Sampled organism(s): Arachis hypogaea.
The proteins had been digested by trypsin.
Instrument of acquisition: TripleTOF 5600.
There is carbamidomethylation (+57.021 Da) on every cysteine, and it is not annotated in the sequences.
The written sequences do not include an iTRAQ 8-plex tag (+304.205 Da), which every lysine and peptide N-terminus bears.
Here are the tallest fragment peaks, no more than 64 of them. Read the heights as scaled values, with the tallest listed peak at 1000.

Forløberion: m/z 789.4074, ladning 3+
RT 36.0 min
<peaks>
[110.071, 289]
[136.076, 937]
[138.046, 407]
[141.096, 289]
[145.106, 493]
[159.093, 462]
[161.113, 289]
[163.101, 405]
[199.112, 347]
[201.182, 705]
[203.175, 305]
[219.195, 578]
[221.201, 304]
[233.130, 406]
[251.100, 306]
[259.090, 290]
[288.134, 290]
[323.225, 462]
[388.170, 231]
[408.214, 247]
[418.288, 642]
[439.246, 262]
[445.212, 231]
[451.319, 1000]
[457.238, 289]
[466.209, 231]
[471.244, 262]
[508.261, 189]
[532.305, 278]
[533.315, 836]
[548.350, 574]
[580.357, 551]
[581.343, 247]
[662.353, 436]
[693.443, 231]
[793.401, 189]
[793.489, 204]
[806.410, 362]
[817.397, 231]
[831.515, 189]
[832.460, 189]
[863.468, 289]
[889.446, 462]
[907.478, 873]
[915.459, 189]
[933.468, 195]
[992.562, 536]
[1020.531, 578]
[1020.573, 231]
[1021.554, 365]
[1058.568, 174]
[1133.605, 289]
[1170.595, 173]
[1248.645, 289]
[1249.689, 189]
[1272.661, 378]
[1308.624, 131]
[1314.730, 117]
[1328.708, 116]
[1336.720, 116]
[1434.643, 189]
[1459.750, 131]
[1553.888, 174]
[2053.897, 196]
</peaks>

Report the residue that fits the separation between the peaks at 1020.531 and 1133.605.
Measured gap 113.074 versus residue mass 113.084: a match to leucine or isoleucine (L/I).

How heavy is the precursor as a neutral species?
M = (m/z − 1.00728) × 3 = 2365.200 Da.

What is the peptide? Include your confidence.
LDESTGLIDYDM(ox)LEK
Confidence: confident

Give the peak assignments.
451.32 = y1, 136.08 = imm. Y, 907.48 = b6, 533.32 = b2, 418.29 = b1, 1020.53 = b7, 580.36 = y2, 889.45 = b6-H2O, 662.35 = b3, 1133.61 = b8, 1248.65 = b9, 693.44 = y3, 1459.75 = y9

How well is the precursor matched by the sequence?
m/z calculated: 789.4134. Resulting error: -7.6 ppm.

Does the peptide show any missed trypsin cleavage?
No missed sites.

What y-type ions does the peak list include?
y1, y2, y3 and y9.